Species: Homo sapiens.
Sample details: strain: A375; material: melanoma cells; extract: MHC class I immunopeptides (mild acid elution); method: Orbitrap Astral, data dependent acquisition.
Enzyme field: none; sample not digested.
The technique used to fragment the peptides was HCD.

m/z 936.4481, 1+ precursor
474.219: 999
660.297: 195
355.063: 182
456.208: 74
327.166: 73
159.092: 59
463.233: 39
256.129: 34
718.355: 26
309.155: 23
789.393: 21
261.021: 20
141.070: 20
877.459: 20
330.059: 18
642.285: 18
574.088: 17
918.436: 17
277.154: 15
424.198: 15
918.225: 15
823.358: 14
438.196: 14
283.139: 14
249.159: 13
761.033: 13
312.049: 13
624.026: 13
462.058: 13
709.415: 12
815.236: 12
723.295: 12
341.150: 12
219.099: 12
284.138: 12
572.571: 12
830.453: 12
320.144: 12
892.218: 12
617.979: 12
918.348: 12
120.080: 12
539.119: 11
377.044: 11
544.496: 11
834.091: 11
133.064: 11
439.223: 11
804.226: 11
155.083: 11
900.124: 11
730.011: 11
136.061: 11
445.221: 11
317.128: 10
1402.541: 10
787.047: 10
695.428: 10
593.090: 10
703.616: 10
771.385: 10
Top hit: LYWPGTAE [confident]
PTMs: none
Elemental formula: C45H61N9O13
Mass error: +2.1 ppm
Protein match: N-sulphoglucosamine sulphohydrolase (SGSH, P51688)
Protein positions: 285-292
Residues the ladder does not order: P4-G5
Fragment matches:
mz,ion
219.10,y2+
320.14,y3+
474.22,y5+
660.30,y6+
823.36,y7+
277.15,b2+
463.23,b3+
718.36,b6+
789.39,b7+
456.21,y5-H2O+
642.29,y6-H2O+
771.39,b7-H2O+
249.16,a2+
918.44,p-H2O+
155.08,PG internal
256.13,PGT internal
284.14,WP internal
327.17,PGTA internal
159.09,immonium W